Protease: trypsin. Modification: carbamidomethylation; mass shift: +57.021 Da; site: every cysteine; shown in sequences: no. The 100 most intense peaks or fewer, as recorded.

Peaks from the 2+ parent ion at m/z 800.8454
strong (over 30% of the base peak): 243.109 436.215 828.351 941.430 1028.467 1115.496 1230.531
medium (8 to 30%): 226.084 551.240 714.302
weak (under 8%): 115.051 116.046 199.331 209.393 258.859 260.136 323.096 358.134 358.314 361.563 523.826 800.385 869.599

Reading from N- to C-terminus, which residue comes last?
Arginine, written R.

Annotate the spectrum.
436.215 -> y4, 551.240 -> y5, 714.302 -> y6, 828.351 -> y7, 941.430 -> y8, 1028.467 -> y9, 1115.496 -> y10, 1230.531 -> y11, 243.109 -> b3, 226.084 -> b3-17, 358.134 -> internal NQD

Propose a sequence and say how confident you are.
GANQDSSINYDSSSR
Match confidence: 99%

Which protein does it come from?
CopG family transcriptional regulator (EC547_02820, A0AB37V0A3, Helicobacter pylori), residues 66 to 80.

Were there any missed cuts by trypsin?
The peptide contains none.